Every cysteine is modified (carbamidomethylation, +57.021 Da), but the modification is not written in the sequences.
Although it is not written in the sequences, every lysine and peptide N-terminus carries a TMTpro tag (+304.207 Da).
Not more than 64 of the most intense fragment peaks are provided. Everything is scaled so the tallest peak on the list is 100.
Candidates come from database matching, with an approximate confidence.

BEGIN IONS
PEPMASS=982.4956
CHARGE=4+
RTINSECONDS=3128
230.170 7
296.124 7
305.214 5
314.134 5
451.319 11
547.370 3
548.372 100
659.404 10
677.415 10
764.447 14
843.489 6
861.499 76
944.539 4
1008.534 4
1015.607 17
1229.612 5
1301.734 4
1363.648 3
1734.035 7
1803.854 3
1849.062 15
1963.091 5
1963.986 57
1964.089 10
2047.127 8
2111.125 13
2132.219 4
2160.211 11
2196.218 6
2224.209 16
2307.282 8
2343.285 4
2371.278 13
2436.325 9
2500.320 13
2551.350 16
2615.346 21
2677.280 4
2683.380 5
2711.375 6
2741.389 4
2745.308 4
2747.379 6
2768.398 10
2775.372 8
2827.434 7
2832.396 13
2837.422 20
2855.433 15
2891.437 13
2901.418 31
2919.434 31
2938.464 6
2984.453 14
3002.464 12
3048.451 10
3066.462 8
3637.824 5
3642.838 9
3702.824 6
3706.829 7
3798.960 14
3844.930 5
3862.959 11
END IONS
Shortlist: {"YKDSAQKDDM[Oxidation]IFEDCGSM[Oxidation]PSEPK": "confident"}
Modifications: oxidation on M10 and oxidation on M18
Theoretical neutral mass: 3925.9530 Da
Mass error: +0.1 ppm
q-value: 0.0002
From protein: Sodium/potassium-transporting ATPase subunit beta-1 (Atp1b1, P07340)
Residues: 112-134
Species: Rattus norvegicus
Neutral mass: 3925.953 Da
Assignments: 296.124 is int PSE-H2O; 305.214 is intact tag; 314.134 is int PSE; 451.319 is y_1; 548.372 is y_2; 659.404 is y_3-H2O; 677.415 is y_3; 764.447 is y_4; 843.489 is y_5-H2O; 861.499 is y_5; 944.539 is y_6-CH4SO; 1008.534 is y_6; 1015.607 is b_3; 1301.734 is b_6; 1363.648 is y_10-CH4SO; 1734.035 is b_7; 1849.062 is b_8; 1963.986 is p++; 1964.089 is b_9; 2047.127 is b_10-CH4SO; 2111.125 is b_10; 2160.211 is b_11-CH4SO; 2196.218 is a_11; 2224.209 is b_11; 2307.282 is b_12-CH4SO; 2343.285 is a_12; 2371.278 is b_12; 2436.325 is b_13-CH4SO; 2500.320 is b_13; 2551.350 is b_14-CH4SO; 2615.346 is b_14; 2711.375 is b_15-CH4SO; 2747.379 is a_15; 2768.398 is b_16-CH4SO; 2775.372 is b_15; 2832.396 is b_16; 2855.433 is b_17-CH4SO; 2891.437 is a_17; 2901.418 is b_17-H2O; 2919.434 is b_17; 3002.464 is b_18-CH4SO; 3048.451 is b_18-H2O; 3066.462 is b_18

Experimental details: Biological source: Rattus norvegicus. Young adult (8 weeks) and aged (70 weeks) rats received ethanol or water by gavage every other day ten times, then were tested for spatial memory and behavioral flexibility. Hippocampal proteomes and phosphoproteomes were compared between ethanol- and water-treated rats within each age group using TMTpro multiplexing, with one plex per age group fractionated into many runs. The sample: material: hippocampus; time: young adult (8 weeks old at start); tmt mix: ethanol gavage and water gavage rats; fraction: 24. Cleavage enzyme: trypsin. Acquisition instrument: Q Exactive HF.